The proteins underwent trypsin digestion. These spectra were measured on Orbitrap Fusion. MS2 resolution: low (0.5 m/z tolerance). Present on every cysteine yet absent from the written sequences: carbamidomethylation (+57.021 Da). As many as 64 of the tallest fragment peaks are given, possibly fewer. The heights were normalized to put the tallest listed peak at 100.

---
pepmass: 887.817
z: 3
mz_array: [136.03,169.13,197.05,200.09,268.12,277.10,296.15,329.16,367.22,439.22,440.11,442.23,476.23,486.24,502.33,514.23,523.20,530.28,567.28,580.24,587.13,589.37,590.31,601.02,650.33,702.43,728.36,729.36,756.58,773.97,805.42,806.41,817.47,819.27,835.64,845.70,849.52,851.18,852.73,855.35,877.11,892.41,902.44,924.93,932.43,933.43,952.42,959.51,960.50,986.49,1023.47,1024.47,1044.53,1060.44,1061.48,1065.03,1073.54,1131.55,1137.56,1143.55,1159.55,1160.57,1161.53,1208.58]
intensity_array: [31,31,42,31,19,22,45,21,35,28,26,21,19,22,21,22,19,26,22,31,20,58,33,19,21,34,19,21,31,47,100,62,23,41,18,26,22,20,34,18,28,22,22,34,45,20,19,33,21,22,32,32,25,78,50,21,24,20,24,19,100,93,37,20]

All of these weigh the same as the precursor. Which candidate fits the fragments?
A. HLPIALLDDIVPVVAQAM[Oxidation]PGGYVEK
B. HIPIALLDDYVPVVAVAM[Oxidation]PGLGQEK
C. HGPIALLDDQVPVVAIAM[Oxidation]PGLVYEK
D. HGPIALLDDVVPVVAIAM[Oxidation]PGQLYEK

It is C, HGPIALLDDQVPVVAIAM[Oxidation]PGLVYEK. Totals of matched b and y ions: 2 for A, 4 for B, 15 for C and 8 for D.

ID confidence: very high, 99%
Fragment assignments: 136.03 [imm(Y)], 439.22 [y(3)], 476.23 [b(5)], 580.24 [b(11)²⁺], 589.37 [b(6)], 702.43 [b(7)], 728.36 [b(14)²⁺], 805.42 [y(7)], 806.41 [y(7) isotope], 817.47 [b(8)], 855.35 [b(17)²⁺], 932.43 [b(9)], 933.43 [b(9) isotope], 952.42 [y(8)], 1023.47 [y(9)], 1060.44 [b(10)], 1061.48 [b(10) isotope], 1131.55 [a(11)], 1159.55 [b(11)]